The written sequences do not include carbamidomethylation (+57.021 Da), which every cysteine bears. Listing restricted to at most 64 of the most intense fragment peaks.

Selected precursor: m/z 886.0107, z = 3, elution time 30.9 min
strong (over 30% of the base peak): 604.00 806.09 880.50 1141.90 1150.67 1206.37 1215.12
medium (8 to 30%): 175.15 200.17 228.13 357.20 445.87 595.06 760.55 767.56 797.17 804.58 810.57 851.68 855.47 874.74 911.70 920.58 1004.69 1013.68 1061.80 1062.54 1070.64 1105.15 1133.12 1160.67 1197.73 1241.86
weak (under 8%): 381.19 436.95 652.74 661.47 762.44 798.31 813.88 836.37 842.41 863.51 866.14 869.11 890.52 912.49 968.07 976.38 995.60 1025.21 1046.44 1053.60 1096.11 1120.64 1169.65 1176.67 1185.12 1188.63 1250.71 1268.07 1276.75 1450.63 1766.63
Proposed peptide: NLECNGENDCEDNSDERNCRR [secure, 99%]
Mods: only the fixed ones
Elemental formula: C96H154N38O45S3
Monoisotopic mass: 2655.0092 Da
Explained intensity: 60%
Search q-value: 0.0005
Species: Pogona vitticeps
Precursor neutral mass: 2655.010 Da
Order not shown by the fragments: N1-L2, G6-E7, C10-E11, D12-D15, R17-R20
Labelled peaks:
  175.15 y1
  381.19 y5 2+
  890.52 y6
  445.87 y6 2+
  661.47 y10 2+
  806.09 y12 2+
  863.51 y13 2+
  920.58 y14 2+
  1013.68 y16 2+
  1070.64 y17 2+
  1150.67 y18 2+
  767.56 y18 3+
  1215.12 y19 2+
  810.57 y19 3+
  228.13 b2
  357.20 b3
  1046.44 b9
  1766.63 b15
  1241.86 b20 2+
  1188.63 y9-H2O
  874.74 b15-H2O 2+
  200.17 a2
  604.00 b10 2+ or y9 2+
  797.17 y12-H2O 2+ or y12-NH3 2+
  911.70 y14-H2O 2+ or y14-NH3 2+
  1004.69 y16-H2O 2+ or y16-NH3 2+
  1061.80 y17-H2O 2+ or y17-NH3 2+
  1141.90 y18-NH3 2+ or y18-H2O 2+
  1206.37 y9 or b10

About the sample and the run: The sample derives from Pogona vitticeps. Tissue homogenized in RIPA buffer with protease inhibitors, trypsin digestion, nanoLC C18 60 min gradient, Orbitrap Fusion Lumos positive DDA, HCD with ion-trap MS2, label-free quantification, Mascot search. Protein cleavage by trypsin. Mass spectrometer used: Orbitrap Fusion Lumos. Low-resolution MS/MS; allow 0.5 m/z on fragment masses.